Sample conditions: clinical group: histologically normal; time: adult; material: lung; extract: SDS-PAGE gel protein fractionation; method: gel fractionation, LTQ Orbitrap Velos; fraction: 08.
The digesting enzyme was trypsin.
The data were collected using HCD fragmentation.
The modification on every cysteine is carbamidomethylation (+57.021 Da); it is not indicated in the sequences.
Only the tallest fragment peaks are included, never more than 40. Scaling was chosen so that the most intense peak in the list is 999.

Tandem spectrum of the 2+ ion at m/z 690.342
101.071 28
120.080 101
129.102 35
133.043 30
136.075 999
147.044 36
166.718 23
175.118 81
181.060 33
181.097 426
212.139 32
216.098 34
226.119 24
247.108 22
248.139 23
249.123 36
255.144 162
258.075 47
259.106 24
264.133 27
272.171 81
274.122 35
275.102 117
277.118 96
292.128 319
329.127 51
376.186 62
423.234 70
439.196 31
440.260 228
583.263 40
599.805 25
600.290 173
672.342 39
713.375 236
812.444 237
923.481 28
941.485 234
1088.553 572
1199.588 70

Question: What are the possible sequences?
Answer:
1) YQFEVLCPAPR | almost certain, 99%

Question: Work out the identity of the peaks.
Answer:
m/z 101.07: immonium Q
m/z 120.08: immonium F
m/z 133.04: immonium C(cam)
m/z 136.08: immonium Y
m/z 175.12: y_1
m/z 249.12: internal FE-CO
m/z 255.14: y_2-NH3
m/z 259.11: internal FE-H2O
m/z 264.13: a_2
m/z 272.17: y_2
m/z 274.12: internal LC
m/z 275.10: b_2-NH3
m/z 277.12: internal FE
m/z 292.13: b_2
m/z 329.13: internal CPA
m/z 376.19: internal FEV
m/z 423.23: y_4-NH3
m/z 439.20: b_3
m/z 440.26: y_4
m/z 583.26: y_5-NH3
m/z 599.81: y_10-H2O++
m/z 600.29: y_5
m/z 713.38: y_6
m/z 812.44: y_7
m/z 923.48: y_8-H2O
m/z 941.49: y_8
m/z 1088.55: y_9
m/z 1199.59: y_10-NH3

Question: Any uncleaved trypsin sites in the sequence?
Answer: No missed sites.

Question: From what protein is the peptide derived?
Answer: C-type lectin domain family 14 member A (CLEC14A, Q86T13), residues 173 to 183.

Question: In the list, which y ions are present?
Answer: y1, y2, y4, y5, y6, y7, y8 and y9.

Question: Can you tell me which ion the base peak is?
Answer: The ion observed at m/z 136.075 is immonium Y. It represents the immonium ion of tyrosine.